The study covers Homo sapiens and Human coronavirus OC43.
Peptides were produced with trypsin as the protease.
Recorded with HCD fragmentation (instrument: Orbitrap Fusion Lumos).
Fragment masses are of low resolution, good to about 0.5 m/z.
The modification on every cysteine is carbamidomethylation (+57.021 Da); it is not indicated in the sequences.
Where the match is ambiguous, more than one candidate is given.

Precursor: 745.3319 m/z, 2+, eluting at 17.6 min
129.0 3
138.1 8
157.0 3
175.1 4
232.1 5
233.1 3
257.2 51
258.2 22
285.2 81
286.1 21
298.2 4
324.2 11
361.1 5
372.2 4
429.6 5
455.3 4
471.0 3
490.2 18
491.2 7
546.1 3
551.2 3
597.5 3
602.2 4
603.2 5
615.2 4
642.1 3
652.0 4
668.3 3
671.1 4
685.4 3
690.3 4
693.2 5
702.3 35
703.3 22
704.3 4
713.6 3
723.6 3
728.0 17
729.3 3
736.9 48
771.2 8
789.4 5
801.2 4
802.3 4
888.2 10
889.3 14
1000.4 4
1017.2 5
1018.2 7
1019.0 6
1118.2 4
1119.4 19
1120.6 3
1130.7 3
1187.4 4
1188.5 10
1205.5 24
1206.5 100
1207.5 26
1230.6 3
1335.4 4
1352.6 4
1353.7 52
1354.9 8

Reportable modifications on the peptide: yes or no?
No, none to report.

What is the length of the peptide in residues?
Residue count: 13.

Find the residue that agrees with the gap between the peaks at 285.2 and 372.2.
It works out to 87.0, which fits serine (S) (residue mass 87.0).

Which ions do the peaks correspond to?
175.1 y1 +R | 232.1 y2 +G | 361.1 y3 +E | 490.2 y4 +E | 702.3 y6 +PD | 888.2 y8 +SV | 1205.5 y11 +STE | 603.2 y11++ | 1352.6 y12 +F | 285.2 b2 +HF | 372.2 b3 +S | 602.2 b5 +TE | 157.0 y1-H2O | 685.4 y6-NH3 | 1188.5 y11-NH3 | 455.3 b4-H2O | 257.2 a2 | 491.2 y4 13C

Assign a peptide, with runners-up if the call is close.
HFSTESVPDEEGR
Chance of being right: 99%

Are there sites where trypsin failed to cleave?
Missed cleavages: none.

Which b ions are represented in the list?
b2, b3 and b5.

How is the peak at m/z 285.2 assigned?
Peak at m/z 285.2, assigned b2: the first 2 residues (HF), charge 1+.